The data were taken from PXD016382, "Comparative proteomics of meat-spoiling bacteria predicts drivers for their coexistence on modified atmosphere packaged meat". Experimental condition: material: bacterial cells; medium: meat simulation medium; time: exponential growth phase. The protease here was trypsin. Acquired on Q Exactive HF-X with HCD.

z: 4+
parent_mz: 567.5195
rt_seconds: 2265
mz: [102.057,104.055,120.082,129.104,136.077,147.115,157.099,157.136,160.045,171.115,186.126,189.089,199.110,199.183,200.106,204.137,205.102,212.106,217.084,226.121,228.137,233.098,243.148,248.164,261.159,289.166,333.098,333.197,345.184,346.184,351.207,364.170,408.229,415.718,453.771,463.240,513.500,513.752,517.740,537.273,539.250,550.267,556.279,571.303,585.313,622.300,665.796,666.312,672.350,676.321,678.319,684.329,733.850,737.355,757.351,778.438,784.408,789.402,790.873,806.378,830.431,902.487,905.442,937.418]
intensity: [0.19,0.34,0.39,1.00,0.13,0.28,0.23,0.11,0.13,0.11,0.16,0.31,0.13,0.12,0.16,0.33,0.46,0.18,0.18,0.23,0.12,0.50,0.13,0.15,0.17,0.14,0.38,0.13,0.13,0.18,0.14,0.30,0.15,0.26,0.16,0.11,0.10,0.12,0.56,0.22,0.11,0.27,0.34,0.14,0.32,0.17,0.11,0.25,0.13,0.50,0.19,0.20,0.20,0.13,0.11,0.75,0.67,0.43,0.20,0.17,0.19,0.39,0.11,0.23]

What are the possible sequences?
KSEPNMNDERELSAEEFNK
Certainty: almost certain
Runners-up: -

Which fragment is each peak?
y1 = 147.115, y2 = 261.159, y3 = 408.229, y4 = 537.273, y5 = 666.312, y6 = 737.355, y12 2+ = 733.850, y13 2+ = 790.873, b3 = 345.184, b5 = 556.279, b11 2+ = 665.796, y1-H2O = 129.104, y2-H2O = 243.148, y7-H2O = 806.378, b2-NH3 = 199.110, b5-NH3 = 539.250, immonium E = 102.057, immonium M = 104.055, immonium F = 120.082

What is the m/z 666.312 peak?
The annotation at m/z 666.312 is y5, which stands for the last 5 residues (EEFNK), charge 1+.